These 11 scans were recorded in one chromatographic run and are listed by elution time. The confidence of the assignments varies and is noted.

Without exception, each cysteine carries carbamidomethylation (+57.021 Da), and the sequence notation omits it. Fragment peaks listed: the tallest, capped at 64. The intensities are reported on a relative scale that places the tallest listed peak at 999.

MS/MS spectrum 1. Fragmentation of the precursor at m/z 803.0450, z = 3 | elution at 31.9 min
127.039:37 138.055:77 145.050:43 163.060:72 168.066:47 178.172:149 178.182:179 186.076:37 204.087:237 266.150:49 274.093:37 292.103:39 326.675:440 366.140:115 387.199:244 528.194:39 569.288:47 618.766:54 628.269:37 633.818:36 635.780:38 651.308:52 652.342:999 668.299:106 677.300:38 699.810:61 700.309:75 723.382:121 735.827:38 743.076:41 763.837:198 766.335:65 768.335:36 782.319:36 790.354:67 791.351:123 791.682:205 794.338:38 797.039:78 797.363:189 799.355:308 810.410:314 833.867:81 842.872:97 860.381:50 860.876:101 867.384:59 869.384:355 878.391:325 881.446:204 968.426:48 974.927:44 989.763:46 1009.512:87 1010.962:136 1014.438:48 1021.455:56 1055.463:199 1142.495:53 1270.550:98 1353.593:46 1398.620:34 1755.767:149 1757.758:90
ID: VSHVCSQTN(deam)GAGAQQASAPPAPDR
Assignment confidence: favoured, 80%
Lower-ranked matches: VSHVCSQ(deam)TNGAGAQQASAPPAPDR [outside chance, 5%]
The doubt is over which residue is modified.
Protein's organism: Mus musculus
Annotated peaks for the first candidate: y3 +PDR at 387.199, y6 +PPA at 652.342, y6^2+ at 326.675, y7 +A at 723.382, y8 +S at 810.410, y9 +A at 881.446, y10 +Q at 1009.512, y11^2+ +Q at 569.288, b9 at 1014.438, b11 +GA at 1142.495, b13 +GA at 1270.550, b13^2+ at 635.780, b14 +Q at 1398.620, b14^2+ at 699.810, b15^2+ +Q at 763.837, b16^2+ +A at 799.355, b17^2+ +S at 842.872, b18 +A at 1755.767, b18^2+ at 878.391, b21^2+ +PPA at 1010.962, b16-H2O^2+ at 790.354, b17-H2O^2+ at 833.867, b18-H2O^2+ at 869.384, parent-H2O^3+ at 797.039, parent-NH3^3+ at 797.363, int(APP) at 266.150, b14^2+ iso1 at 700.309

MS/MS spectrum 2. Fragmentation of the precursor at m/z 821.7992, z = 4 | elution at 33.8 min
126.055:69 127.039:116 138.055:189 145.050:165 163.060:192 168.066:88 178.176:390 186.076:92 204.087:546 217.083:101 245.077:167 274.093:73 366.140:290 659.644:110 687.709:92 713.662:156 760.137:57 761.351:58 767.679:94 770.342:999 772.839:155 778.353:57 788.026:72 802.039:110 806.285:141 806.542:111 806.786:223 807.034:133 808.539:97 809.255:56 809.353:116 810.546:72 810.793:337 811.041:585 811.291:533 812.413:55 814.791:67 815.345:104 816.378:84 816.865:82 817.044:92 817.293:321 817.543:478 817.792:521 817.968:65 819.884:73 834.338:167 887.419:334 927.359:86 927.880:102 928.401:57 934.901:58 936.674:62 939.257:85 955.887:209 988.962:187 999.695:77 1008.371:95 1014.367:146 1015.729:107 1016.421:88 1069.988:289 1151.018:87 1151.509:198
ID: DESEDTKEEEEGGEGEEEDTKESEEEEK, carrying an iron(III) ion in place of three protons (+52.911 Da) at an undetermined site
Assignment confidence: outside chance, 25%
Annotated peaks: y14^2+ at 834.338, y16^2+ +GE at 927.359, y17^2+ +G at 955.887, b2 +DE at 245.077, b11^2+ at 687.709, b14^2+ +GGE at 809.255, a2 at 217.083, parent-H2O^4+ at 817.293, parent-NH3^4+ at 817.543, parent-NH3^4+ iso1 at 817.792

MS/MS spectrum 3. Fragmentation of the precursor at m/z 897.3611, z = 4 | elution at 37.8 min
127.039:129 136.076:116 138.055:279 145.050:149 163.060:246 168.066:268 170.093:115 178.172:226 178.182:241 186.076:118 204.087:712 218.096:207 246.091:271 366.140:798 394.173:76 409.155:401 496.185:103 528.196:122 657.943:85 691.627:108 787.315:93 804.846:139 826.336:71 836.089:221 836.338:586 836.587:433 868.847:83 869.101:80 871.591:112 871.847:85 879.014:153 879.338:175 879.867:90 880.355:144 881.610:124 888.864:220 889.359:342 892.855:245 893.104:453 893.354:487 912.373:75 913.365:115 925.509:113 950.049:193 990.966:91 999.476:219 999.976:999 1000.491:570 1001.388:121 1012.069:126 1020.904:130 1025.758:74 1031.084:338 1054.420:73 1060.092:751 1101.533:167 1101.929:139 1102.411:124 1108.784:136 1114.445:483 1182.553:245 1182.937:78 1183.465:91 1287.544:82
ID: unidentified

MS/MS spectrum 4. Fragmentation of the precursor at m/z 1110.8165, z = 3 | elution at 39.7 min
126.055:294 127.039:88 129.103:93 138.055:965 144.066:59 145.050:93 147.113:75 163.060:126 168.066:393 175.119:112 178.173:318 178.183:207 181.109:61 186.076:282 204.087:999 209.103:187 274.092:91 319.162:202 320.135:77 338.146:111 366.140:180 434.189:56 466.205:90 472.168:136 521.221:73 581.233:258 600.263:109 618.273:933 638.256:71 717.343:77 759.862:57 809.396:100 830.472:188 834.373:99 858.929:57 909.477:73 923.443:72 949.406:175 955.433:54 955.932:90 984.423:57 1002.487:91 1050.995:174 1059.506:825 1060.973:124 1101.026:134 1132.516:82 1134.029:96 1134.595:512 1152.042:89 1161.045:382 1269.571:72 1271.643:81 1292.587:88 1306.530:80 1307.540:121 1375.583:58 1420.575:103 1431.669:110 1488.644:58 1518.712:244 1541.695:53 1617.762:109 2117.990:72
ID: HAEQN(deam)GPVDGQGDNPGSQAAEHGADTAVPSDGDK picked at isotope +1
Assignment confidence: favoured, 80%
Lower-ranked matches: HAEQN(deam)GPVDGQGDNPGSQ(deam)AAEHGADTAVPSDGDK [outside chance, 10%]
The 1 Da shift has two readings: isotope or deamidation.
Protein's organism: Mus musculus
Annotated peaks for the first candidate: y1 +K at 147.113, y3 +GD at 319.162, y4 +D at 434.189, y5 +S at 521.221, y6 +P at 618.273, y7 +V at 717.343, y12 at 1132.516, y13 +H at 1269.571, y20^2+ at 955.433, b2 +HA at 209.103, b3 +E at 338.146, b4 +Q at 466.205, b5 +N(deam) at 581.233, b6 +G at 638.256, b8 +PV at 834.373, b9 +D at 949.406, b13 at 1306.530, b14 +N at 1420.575, y1-H2O at 129.103, y6-H2O at 600.263, b3-H2O at 320.135, a2 at 181.109, int(PSDGD) at 472.168, y20^2+ iso1 at 955.932, b13 iso1 at 1307.540

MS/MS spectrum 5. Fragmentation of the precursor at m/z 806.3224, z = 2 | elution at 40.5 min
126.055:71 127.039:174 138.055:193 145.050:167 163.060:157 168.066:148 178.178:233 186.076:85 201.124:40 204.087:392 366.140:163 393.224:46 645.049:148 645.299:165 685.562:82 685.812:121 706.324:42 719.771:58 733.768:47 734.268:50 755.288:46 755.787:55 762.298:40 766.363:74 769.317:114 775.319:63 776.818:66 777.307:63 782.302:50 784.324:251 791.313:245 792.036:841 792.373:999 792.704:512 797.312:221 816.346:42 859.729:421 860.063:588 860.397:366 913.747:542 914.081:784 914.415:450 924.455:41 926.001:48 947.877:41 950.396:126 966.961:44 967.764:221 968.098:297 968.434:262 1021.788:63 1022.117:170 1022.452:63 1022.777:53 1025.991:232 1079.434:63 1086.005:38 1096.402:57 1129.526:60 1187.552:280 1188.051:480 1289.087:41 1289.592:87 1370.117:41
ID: unidentified

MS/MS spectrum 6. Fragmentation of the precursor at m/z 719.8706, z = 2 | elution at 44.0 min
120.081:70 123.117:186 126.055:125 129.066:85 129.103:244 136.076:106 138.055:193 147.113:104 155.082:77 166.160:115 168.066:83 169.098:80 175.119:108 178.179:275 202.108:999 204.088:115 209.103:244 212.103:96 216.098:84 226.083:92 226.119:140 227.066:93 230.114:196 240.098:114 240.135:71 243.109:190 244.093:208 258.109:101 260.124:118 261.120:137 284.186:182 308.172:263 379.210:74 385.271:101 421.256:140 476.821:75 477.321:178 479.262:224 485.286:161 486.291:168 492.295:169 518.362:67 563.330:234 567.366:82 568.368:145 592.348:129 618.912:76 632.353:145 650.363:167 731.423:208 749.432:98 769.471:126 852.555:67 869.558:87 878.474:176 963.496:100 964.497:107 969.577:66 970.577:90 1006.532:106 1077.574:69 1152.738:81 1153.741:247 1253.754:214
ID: AHVLAASVEQATQN
Assignment confidence: secure, 99%
Annotated peaks: y2 +QN at 261.120, b2 +AH at 209.103, b3 +V at 308.172, b4 +L at 421.256, b5 +A at 492.295, b6 +A at 563.330, b7 +S at 650.363, b8 +V at 749.432, b9 +E at 878.474, b10 +Q at 1006.532, b11 +A at 1077.574, y2-H2O at 243.109, y2-NH3 at 244.093, b7-H2O at 632.353, b8-H2O at 731.423, int(AAS-H2O) at 212.103, int(AAS) at 230.114

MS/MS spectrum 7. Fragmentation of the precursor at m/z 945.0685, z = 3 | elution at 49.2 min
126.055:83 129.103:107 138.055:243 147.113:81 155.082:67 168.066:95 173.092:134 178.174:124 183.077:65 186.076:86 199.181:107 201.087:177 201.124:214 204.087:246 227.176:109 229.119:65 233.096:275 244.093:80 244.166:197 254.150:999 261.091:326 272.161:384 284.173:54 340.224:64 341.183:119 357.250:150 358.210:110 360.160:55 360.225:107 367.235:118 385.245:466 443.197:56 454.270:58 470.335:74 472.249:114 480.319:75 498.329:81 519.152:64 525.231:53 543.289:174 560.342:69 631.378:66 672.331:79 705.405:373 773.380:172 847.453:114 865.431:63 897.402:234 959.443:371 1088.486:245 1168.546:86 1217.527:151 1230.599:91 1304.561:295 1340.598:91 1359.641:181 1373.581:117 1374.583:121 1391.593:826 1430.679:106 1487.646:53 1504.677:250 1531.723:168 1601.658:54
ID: EAVNECDIAETCTGDSSQ(deam)CPPNLHK
Assignment confidence: probable, 85%
Annotated peaks: y1 +K at 147.113, y2 +H at 284.173, y6 at 705.405, y7 +C at 865.431, y10 +SSQ(deam) at 1168.546, y12 +GD at 1340.598, y14 +CT at 1601.658, b2 +EA at 201.087, y1-H2O at 129.103, b2-H2O at 183.077, b5-H2O at 525.231, a2 at 173.092, a3 at 272.161

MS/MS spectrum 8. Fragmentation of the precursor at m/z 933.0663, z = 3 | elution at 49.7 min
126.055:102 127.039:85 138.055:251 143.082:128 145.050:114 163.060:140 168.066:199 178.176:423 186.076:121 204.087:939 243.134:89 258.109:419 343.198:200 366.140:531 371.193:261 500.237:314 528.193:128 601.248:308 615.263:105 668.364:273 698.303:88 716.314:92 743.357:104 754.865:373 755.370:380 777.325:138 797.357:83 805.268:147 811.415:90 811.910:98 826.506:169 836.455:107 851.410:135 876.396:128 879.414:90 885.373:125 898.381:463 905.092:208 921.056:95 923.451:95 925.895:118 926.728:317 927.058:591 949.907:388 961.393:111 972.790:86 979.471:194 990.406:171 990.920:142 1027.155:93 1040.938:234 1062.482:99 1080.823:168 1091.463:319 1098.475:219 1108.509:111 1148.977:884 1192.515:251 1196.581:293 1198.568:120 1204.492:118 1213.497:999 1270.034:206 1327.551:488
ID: AADLEDTTEEETAKDN(deam)GEVEDQEEK picked at isotope +1
Assignment confidence: favoured, 65%
Annotated peaks: y6 at 777.325, y7 +V at 876.396, y16^2+ at 925.895, y17^2+ +E at 990.406, y18^2+ +T at 1040.938, y19^2+ +T at 1091.463, y20^2+ +D at 1148.977, y21^2+ +E at 1213.497, y22^2+ +L at 1270.034, y23^2+ +D at 1327.551, y23^3+ at 885.373, b2 +AA at 143.082, b3 +D at 258.109, b4 +L at 371.193, b5 +E at 500.237, b6 +D at 615.263, b7 +T at 716.314, b11 at 1204.492, b7-H2O at 698.303, a4 at 343.198, parent-H2O^3+ at 926.728, parent-NH3^3+ at 927.058, int(LE) at 243.134

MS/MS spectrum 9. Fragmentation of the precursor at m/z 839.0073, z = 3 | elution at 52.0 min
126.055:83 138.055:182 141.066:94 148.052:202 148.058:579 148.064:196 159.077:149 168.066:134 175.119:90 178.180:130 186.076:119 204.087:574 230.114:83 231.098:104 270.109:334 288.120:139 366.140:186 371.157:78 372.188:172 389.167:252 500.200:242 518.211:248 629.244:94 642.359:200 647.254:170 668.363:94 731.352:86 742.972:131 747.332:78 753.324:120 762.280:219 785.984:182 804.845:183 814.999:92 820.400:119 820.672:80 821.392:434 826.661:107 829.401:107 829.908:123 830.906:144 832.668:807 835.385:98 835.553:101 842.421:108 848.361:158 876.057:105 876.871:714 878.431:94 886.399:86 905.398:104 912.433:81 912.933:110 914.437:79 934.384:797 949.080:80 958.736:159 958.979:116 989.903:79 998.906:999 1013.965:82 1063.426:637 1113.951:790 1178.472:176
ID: ASETEEN(deam)GSDSFMHSM(ox)DPQLER picked at isotope +1
Assignment confidence: probable, 90%
Annotated peaks: y1 +R at 175.119, y5 at 642.359, y12^2+ at 747.332, y13^2+ +D at 804.845, y14^2+ +S at 848.361, y15^2+ +G at 876.871, y16^2+ +N(deam) at 934.384, y17^2+ +E at 998.906, y18^2+ +E at 1063.426, y19^2+ +T at 1113.951, y19^3+ at 742.972, y20^2+ +E at 1178.472, y20^3+ at 785.984, y21^3+ +S at 814.999, b2 +AS at 159.077, b3 +E at 288.120, b4 +T at 389.167, b5 +E at 518.211, b6 +E at 647.254, b7 +N(deam) at 762.280, y17-H2O^2+ at 989.903, b2-H2O at 141.066, b3-H2O at 270.109, b4-H2O at 371.157, b5-H2O at 500.200, b6-H2O at 629.244, parent-H2O^3+ at 832.668, int(ET) at 231.098

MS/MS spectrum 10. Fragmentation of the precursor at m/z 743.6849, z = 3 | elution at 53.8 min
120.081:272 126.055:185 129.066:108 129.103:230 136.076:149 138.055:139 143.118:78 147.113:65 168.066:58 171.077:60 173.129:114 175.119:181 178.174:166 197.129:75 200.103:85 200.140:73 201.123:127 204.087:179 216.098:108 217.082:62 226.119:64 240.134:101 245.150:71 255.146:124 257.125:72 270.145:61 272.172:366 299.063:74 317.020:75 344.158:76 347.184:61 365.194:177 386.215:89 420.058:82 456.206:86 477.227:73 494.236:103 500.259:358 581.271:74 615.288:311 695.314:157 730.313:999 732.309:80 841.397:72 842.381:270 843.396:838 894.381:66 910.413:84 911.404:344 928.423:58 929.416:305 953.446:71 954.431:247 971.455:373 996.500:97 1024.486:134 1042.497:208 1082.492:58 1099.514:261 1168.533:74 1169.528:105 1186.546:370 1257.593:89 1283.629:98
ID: NLHQSN(deam)FSLSGAQIDDNNPR picked at isotope +1
Assignment confidence: probable, 90%
Annotated peaks: y1 +R at 175.119, y2 +P at 272.172, y3 +N at 386.215, y4 +N at 500.259, y5 +D at 615.288, y6 +D at 730.313, y7 +I at 843.396, y8 +Q at 971.455, y10 +GA at 1099.514, b3 +NLH at 365.194, b6 +QSN(deam) at 695.314, b7 +F at 842.381, b8 +S at 929.416, b9 +L at 1042.497, b11 +SG at 1186.546, b12 +A at 1257.593, y2-NH3 at 255.146, y8-H2O at 953.446, y8-NH3 at 954.431, y8-H2O^2+ at 477.227, y10-NH3 at 1082.492, b3-H2O at 347.184, b8-H2O at 911.404, b8-H2O^2+ at 456.206, b9-H2O at 1024.486, b11-H2O at 1168.533, b11-NH3 at 1169.528, a2 at 200.140, int(GA) at 129.066, int(SL-CO) at 173.129, int(AQ) at 200.103, int(SL) at 201.123, int(QS) at 216.098, int(GAQ) at 257.125, int(SGAQ) at 344.158, immonium F at 120.081

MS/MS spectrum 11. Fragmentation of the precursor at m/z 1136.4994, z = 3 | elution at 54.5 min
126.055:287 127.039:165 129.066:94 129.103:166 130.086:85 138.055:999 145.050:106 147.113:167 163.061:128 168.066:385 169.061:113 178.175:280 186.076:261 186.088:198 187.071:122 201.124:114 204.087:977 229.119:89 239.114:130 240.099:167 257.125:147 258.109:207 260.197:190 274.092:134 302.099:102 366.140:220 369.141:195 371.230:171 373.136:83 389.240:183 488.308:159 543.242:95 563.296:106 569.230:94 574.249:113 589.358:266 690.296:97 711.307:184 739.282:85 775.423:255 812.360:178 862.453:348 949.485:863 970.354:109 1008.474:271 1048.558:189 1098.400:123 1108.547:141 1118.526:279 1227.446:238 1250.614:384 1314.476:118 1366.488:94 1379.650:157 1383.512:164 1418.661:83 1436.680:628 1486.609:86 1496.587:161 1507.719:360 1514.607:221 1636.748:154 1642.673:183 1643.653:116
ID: GQ(deam)DNQDSSHQESSLQQEAGEDSVSSGETVELK picked at isotope +1
Assignment confidence: probable, 85%
Protein's organism: Mus musculus
Annotated peaks: y1 +K at 147.113, y2 +L at 260.197, y3 +E at 389.240, y4 +V at 488.308, y5 +T at 589.358, y7 +GE at 775.423, y8 +S at 862.453, y9 +S at 949.485, y10 +V at 1048.558, y12 +DS at 1250.614, y13 +E at 1379.650, y14 +G at 1436.680, y15 +A at 1507.719, y16 +E at 1636.748, b2 +GQ(deam) at 187.071, b3 +D at 302.099, b9 at 970.354, b10 +Q at 1098.400, b11 +E at 1227.446, b12 +S at 1314.476, b14 +SL at 1514.607, b15 +Q at 1642.673, y1-H2O at 129.103, y1-NH3 at 130.086, y3-H2O at 371.230, y14-H2O at 1418.661, b2-H2O at 169.061, b13-H2O at 1383.512, b14-H2O at 1496.587, a14 at 1486.609, int(AG) at 129.066, int(SL) at 201.124, int(VE) at 229.119, int(QE-H2O) at 240.099, int(QQ) at 257.125, int(QE) at 258.109, int(AGED) at 373.136

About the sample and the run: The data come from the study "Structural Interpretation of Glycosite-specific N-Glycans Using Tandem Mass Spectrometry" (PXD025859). Recorded for this sample: organism: Mus musculus; material: brain; treatment: hexosaminidase. Protein cleavage by trypsin. Precursors were fragmented using HCD; instrument: Orbitrap Fusion Lumos.